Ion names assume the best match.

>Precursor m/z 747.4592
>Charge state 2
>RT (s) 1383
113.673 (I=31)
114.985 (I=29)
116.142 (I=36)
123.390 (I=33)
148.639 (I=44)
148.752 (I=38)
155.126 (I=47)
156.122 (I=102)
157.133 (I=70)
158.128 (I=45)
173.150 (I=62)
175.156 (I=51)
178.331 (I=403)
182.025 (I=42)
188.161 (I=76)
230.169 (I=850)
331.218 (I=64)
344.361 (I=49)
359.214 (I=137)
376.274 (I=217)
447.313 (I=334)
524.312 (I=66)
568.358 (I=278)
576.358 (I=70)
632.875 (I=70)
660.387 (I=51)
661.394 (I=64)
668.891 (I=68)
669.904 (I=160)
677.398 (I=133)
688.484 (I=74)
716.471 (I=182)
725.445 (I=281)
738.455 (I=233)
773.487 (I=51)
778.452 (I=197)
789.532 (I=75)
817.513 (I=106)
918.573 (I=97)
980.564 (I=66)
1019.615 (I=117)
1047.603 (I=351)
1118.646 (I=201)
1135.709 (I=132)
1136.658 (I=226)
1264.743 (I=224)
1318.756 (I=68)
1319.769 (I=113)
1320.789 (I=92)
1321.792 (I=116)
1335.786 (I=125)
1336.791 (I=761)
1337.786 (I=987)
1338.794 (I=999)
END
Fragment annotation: 376.274 y1 +K[TMT6plex] | 447.313 y2 +A | 576.358 y3 +E | 677.398 y4 +T | 778.452 y5 +T | 1135.709 y6 +K[TMT6plex] | 568.358 y6(2+) | 359.214 b1 +[TMT6plex]-E | 716.471 b2 +K[TMT6plex] | 817.513 b3 +T | 918.573 b4 +T | 1047.603 b5 +E | 524.312 b5(2+) | 1118.646 b6 +A | 660.387 y4-17 | 331.218 a1 | 688.484 a2 | 789.532 a3 | 1019.615 a5 | 738.455 p-18(2+) | 230.169 tag ion
Top hit: [TMT6plex]-EK[TMT6plex]TTEAK[TMT6plex]
Chance of being right: 98%
Molecular formula: C57[13C]12H119N12[15N]3O20; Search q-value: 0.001; Protein: Zinc finger Ran-binding domain-containing protein 2 (ZRANB2, O95218); Location: 37-43

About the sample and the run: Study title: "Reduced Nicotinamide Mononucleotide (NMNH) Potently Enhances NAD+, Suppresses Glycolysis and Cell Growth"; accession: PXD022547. The origin of the sample is Homo sapiens. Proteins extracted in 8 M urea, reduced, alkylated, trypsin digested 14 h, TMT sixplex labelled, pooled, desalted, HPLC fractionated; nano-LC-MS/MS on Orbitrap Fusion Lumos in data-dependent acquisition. Experimental condition: material: cultured cells. The proteins underwent trypsin digestion. The instrument was Orbitrap Fusion Lumos, and the fragmentation method was HCD.